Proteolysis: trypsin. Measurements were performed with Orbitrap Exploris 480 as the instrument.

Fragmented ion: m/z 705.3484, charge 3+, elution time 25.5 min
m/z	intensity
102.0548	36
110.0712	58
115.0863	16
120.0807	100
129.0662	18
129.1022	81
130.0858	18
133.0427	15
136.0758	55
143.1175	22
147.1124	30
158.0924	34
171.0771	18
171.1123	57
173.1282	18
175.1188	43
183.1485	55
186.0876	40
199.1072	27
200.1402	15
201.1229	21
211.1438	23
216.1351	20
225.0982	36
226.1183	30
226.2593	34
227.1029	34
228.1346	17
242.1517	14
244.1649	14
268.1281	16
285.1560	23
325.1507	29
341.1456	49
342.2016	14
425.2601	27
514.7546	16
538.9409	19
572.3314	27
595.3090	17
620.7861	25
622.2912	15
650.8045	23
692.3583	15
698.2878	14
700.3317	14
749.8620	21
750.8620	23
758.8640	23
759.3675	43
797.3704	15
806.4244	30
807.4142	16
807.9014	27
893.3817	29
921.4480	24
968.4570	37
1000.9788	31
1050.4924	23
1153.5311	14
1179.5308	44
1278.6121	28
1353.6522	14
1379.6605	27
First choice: LGANEIHTVEEDSFFHLR
Match confidence: very strong, 99%
Other contenders: nothing close
Formula: C94H140N26O30 | Calculated monoisotopic mass: 2113.0229 Da | Precursor mass error: +0.2 ppm | Intensity explained: 37% | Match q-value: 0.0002 | Neutral mass: 2113.023 Da
Matched peaks:
102.0548	36	imm E
110.0712	58	imm H
115.0863	16	none
120.0807	100	imm F
129.0662	18	none
129.1022	81	none
130.0858	18	none
133.0427	15	none
136.0758	55	none
143.1175	22	a(2)
147.1124	30	none
158.0924	34	y(1)-NH3
171.0771	18	none
171.1123	57	b(2)
173.1282	18	none
175.1188	43	y(1)
183.1485	55	none
186.0876	40	none
199.1072	27	none
200.1402	15	none
201.1229	21	none
211.1438	23	none
216.1351	20	none
225.0982	36	none
226.1183	30	none
226.2593	34	none
227.1029	34	none
228.1346	17	none
242.1517	14	b(3)
244.1649	14	none
268.1281	16	none
285.1560	23	none
325.1507	29	none
341.1456	49	none
342.2016	14	none
425.2601	27	y(3)
514.7546	16	none
538.9409	19	none
572.3314	27	y(4)
595.3090	17	none
620.7861	25	none
622.2912	15	none
650.8045	23	none
692.3583	15	none
698.2878	14	none
700.3317	14	none
749.8620	21	y(12)-H2O²⁺
750.8620	23	none
758.8640	23	y(12)²⁺
759.3675	43	none
797.3704	15	none
806.4244	30	y(6)
807.4142	16	none
807.9014	27	none
893.3817	29	none
921.4480	24	y(7)
968.4570	37	none
1000.9788	31	y(17)²⁺
1050.4924	23	y(8)
1153.5311	14	none
1179.5308	44	y(9)
1278.6121	28	y(10)
1353.6522	14	none
1379.6605	27	y(11)